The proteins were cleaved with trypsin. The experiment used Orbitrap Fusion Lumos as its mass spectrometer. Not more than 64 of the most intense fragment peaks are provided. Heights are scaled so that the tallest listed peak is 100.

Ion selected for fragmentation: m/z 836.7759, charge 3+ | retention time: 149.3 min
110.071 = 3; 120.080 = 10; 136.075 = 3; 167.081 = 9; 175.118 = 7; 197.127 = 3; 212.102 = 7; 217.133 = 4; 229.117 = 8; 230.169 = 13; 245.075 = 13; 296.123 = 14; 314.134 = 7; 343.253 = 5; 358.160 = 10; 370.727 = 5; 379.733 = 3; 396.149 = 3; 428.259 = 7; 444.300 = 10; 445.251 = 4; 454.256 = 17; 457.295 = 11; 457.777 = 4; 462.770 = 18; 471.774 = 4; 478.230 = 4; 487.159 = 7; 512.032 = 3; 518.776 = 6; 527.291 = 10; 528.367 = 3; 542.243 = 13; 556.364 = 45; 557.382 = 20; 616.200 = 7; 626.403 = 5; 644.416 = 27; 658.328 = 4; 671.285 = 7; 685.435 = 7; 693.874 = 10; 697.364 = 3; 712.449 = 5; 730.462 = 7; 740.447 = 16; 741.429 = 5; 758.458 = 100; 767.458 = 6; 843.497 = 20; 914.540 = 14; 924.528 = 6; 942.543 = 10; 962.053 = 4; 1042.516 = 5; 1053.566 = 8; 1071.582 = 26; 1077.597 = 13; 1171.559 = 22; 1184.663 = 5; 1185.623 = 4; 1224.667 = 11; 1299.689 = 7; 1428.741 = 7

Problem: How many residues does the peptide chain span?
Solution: Residue count: 20.

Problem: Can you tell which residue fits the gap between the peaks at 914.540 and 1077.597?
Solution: Gap of 163.057 observed, consistent with residue mass 163.063 for tyrosine (Y).

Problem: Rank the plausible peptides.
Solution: (+229.16)-VQVPNC(+57.02)DEIFYAGTGNLLLR (99%)

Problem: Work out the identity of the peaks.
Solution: F immonium (120.080); Y immonium (136.075); y1 (175.118); cleaved tag (230.169); internal DEI (358.160); b2 (457.295); y9 2+ (457.777); internal PNC(+57.02)D (487.159); a3 (528.367); b3 (556.364); internal PNC(+57.02)DE (616.200); y6 (685.435); b5 (767.458); y8 (843.497); y9 (914.540); b7 (1042.516); y10 (1077.597); b8 (1171.559); y11 (1224.667)

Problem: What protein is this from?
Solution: Coatomer subunit alpha (COPA, A0ABI7WVH3), residues 448 to 467.

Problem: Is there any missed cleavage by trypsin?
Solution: No, none.

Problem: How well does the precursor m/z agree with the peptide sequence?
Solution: Compared with the calculated m/z (836.7755), the error amounts to +0.5 ppm.